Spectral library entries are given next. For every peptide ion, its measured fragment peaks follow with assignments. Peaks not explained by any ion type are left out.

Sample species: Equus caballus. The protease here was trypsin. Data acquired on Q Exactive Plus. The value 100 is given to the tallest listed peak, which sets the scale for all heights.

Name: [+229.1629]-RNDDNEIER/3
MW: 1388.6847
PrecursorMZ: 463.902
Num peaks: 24
102.055 52 E immonium
112.087 15 R-NH3 immonium
158.092 18 y(1)-NH3
175.119 100 y(1)
193.639 16 b(1)++
230.170 54 tag ion
250.661 11 b(2)++
287.134 12 y(2)-NH3
304.161 34 y(2)
308.173 64 b(3)++
365.687 61 b(4)++
417.247 29 y(3)
422.707 32 b(5)++
458.227 14 parent-NH3+++
483.285 10 b(2)-NH3
487.228 56 b(6)++
543.770 13 b(7)++
546.287 15 y(4)
598.311 14 b(3)-NH3
608.290 15 b(8)++
643.298 9 y(5)-NH3
660.327 40 y(5)
713.336 13 b(4)-NH3
775.352 14 y(6)
P(correct): 0.99

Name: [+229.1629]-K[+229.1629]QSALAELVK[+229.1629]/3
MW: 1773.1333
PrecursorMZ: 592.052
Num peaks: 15
101.071 6 Q immonium
102.055 11 E immonium
230.170 100 tag ion
358.249 4 b(2)++
376.275 45 y(1)
401.762 13 b(3)++
437.281 25 b(4)++
475.344 16 y(2)
493.823 19 b(5)++
529.348 24 b(6)++
588.428 9 y(3)
593.863 28 b(7)++
650.408 9 b(8)++
717.473 7 y(4)
788.508 9 y(5)
P(correct): 0.99